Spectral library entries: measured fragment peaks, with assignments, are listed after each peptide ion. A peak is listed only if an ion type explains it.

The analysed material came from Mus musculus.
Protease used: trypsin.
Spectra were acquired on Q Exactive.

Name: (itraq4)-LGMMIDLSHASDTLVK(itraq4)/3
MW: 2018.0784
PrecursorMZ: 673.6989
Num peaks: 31
110.071 72 H immonium
145.108 35 intact tag
201.124 5 int(LS)
209.103 10 int(HA)
225.098 9 int(SH)
229.118 5 int(ID)
230.198 13 a1
258.193 21 b1
291.215 100 y1
304.113 5 int(SDT)
315.215 6 b2
390.283 42 y2
418.261 10 a3
446.256 27 b3
503.368 10 y3
507.789 6 y8++
549.301 10 a4
562.789 6 b9-H2O++
571.795 5 b9++
577.296 37 b4
604.415 24 y4
690.380 17 b5
708.345 6 b12++
719.443 9 y5
805.407 63 b6
806.475 27 y6
877.512 27 y7
918.491 13 b7
987.514 19 b8-H2O
1005.523 18 b8
1014.570 6 y8
Certainty: near certain

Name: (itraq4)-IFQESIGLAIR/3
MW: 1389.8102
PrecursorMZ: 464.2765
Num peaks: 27
102.055 10 E immonium
120.081 50 F immonium
143.118 13 int(IG-CO)
145.108 29 intact tag
157.133 8 int(LA-CO)
158.092 10 y1-NH3
171.113 10 int(IG)
175.119 39 y1
185.128 5 int(LA)
230.199 6 a1
242.150 12 int(GLA)
258.192 21 b1
271.176 11 y2-NH3
276.134 4 int(FQ)
288.203 7 y2
342.214 7 y3-NH3
359.240 25 y3
405.261 19 b2
472.323 9 y4
505.325 6 a3
529.346 100 y5
533.320 30 b3
642.429 13 y6
662.365 20 b4
729.460 12 y7
731.385 18 b5-H2O
749.394 9 b5
Certainty: near certain

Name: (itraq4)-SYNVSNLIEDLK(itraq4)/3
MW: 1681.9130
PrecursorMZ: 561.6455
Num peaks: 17
136.076 20 Y immonium
145.109 21 intact tag
291.215 100 y1
395.205 5 b2
404.299 74 y2
509.248 51 b3
519.326 24 y3
580.321 9 a4
608.317 38 b4
630.359 16 y4-H2O
648.369 46 y4
677.337 21 b5-H2O
695.349 11 b5
761.452 18 y5
781.397 5 a6
809.392 58 b6
922.470 14 b7
Certainty: near certain

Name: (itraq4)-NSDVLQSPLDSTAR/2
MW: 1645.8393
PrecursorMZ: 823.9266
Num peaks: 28
145.108 25 intact tag
158.092 4 y1-NH3
175.119 27 y1
229.129 7 y2-NH3
246.156 10 y2
259.151 17 b1
326.170 13 int(PLD)
413.202 6 int(SPLD)
434.236 56 y4
444.186 7 b3-NH3
461.212 100 b3
532.284 5 a4
549.262 5 y5
560.281 32 b4
673.364 11 b5
742.373 6 y7-NH3
759.402 20 y7
801.425 11 b6
815.419 5 precursor-NH3++
828.418 4 y8-H2O
829.415 4 y8-H2O 13C
846.427 19 y8
956.479 8 y9-H2O
957.463 15 y9-NH3
974.490 14 y9
1087.576 20 y10
1186.642 23 y11
1388.700 12 y13
Certainty: near certain

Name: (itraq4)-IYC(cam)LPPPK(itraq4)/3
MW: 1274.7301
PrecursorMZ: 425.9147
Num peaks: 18
133.043 7 C(cam) immonium
136.076 16 Y immonium
145.108 42 intact tag
230.198 12 a1
243.164 16 y3++
258.193 20 b1
291.215 100 y1
291.690 4 y4++
348.236 14 y5++
370.258 3 y2-H2O
388.268 75 y2
421.257 15 b2
485.321 33 y3
553.293 14 a3
581.287 24 b3
582.373 5 y4
666.377 4 a4
694.372 5 b4
Certainty: near certain